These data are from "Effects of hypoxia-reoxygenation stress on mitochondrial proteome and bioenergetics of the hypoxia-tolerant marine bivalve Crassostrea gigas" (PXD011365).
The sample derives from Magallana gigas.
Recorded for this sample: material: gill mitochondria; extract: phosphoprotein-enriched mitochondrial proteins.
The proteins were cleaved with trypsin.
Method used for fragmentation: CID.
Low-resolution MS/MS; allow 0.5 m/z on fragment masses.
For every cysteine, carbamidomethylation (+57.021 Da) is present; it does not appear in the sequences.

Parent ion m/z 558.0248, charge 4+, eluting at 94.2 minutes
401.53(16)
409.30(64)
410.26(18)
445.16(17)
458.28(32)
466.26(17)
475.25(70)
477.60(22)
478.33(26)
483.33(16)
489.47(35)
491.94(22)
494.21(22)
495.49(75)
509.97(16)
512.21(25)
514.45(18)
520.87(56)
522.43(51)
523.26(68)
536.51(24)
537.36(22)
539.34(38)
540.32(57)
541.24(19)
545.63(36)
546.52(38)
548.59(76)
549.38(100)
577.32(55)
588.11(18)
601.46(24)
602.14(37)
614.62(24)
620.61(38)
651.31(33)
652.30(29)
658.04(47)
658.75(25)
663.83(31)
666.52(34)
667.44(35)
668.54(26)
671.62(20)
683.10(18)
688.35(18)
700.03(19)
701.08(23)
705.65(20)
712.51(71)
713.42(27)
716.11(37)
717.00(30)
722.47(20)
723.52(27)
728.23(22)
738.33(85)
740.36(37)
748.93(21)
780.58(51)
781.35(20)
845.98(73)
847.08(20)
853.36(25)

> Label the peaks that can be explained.
y3+ 409.30; y4+ 522.43; y5+ 651.31; y6+ 780.58; y9++ 545.63; b4-NH3+ 483.33; b10++ or y15+++ 620.61; y3+ 13C 410.26

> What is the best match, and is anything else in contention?
QELEMDEHKVPIEELYAR [0.98]

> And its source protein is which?
Sodium/potassium-transporting ATPase subunit alpha (CGI_10005591, K1R0L4), residues 81 to 98; number of other genes with the same peptide: 2.

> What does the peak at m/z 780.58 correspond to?
What appears at m/z 780.58 is y6+, namely the last 6 residues (EELYAR), charge 1+.

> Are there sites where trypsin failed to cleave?
Count: 1. Location: after K9.

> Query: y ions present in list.
y3, y4, y5, y6 and y9.